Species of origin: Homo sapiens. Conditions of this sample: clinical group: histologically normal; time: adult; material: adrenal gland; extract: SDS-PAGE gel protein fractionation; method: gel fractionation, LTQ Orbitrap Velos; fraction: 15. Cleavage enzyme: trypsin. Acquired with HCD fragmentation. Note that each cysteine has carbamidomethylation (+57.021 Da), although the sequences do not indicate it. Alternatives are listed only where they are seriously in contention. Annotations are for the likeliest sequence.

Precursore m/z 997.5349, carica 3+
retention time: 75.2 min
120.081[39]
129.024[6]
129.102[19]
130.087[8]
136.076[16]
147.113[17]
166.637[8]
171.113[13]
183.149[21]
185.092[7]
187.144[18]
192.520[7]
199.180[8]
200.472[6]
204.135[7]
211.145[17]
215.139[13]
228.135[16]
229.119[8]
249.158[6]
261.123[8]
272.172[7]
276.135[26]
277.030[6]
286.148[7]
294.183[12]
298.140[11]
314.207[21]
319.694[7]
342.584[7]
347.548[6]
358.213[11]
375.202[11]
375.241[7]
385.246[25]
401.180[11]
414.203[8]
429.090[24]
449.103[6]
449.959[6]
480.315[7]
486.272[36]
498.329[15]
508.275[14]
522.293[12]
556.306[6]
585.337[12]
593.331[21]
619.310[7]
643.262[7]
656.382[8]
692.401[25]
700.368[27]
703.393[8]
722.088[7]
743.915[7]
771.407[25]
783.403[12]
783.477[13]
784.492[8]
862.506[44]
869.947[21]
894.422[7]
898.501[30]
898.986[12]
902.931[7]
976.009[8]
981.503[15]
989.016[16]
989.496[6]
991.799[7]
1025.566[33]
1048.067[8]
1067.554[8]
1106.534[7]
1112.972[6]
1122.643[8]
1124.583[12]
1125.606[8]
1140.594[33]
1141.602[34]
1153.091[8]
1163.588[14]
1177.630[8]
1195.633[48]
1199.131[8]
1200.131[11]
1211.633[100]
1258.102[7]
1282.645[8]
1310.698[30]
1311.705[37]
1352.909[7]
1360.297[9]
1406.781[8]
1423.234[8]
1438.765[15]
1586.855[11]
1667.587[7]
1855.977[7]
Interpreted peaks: {"1211.633": "y11", "1195.633": "b11", "862.506": "y8", "120.081": "immonium F", "1311.705": "y12+i", "486.272": "int(PIFQ)", "1141.602": "b21-NH3²⁺", "1140.594": "y10", "1025.566": "y9", "898.501": "b8", "1310.698": "y12", "276.135": "int(FQ)", "385.246": "b4", "692.401": "y6", "183.149": "int(PI-CO)", "593.331": "y5", "314.207": "b3", "129.102": "y1-H2O", "187.144": "a2", "147.113": "y1", "211.145": "int(PI)", "136.076": "immonium Y", "228.135": "int(IN)", "498.329": "b5", "1438.765": "y13", "508.275": "int(PEAPI)", "783.477": "b7", "171.113": "int(VA)", "215.139": "b2", "294.183": "y2", "585.337": "int(PIFQV)", "522.293": "y4", "358.213": "int(PIF)", "401.180": "int(NK(carb)D)", "298.140": "int(PEA)", "375.202": "int(FQV)", "656.382": "int(PIFQVA)", "1177.630": "b11-H2O", "703.393": "b13²⁺", "130.087": "y1-NH3", "229.119": "int(DL)", "204.135": "y3²⁺", "480.315": "b5-H2O"}
Candidate sequences:
1) TIVAINK(carb)DPEAPIFQVADYGIVADLFK: 0.99
Molecular formula: C139H216N32O41
Species: Homo sapiens
Stretches of unproven order: T1-I2, N6-K7, P9-A11, P12-I13, G20-I21